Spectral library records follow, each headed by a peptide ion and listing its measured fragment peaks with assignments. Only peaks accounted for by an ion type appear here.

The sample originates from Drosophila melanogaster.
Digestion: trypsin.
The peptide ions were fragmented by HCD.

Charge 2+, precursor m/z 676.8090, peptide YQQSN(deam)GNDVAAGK
101.072,"0.07" "imm. Q"
129.103,"0.16" "y1-H2O"
136.076,"1.00" "imm. Y"
147.113,"0.06" "y1"
204.135,"0.16" "y2"
275.104,"0.20" "b2-NH3"
275.173,"0.12" "y3"
292.131,"0.42" "b2"
346.210,"0.22" "y4"
403.162,"0.06" "b3-NH3"
420.189,"0.07" "b3"
445.278,"0.10" "y5"
560.305,"0.05" "y6"
674.349,"0.08" "y7"
731.372,"0.19" "y8"
846.395,"0.22" "y9"
933.427,"0.35" "y10"
1043.476,"0.09" "y11-H2O"
1044.468,"0.28" "y11-NH3"
1061.490,"0.19" "y11"
Estimated probability: 99%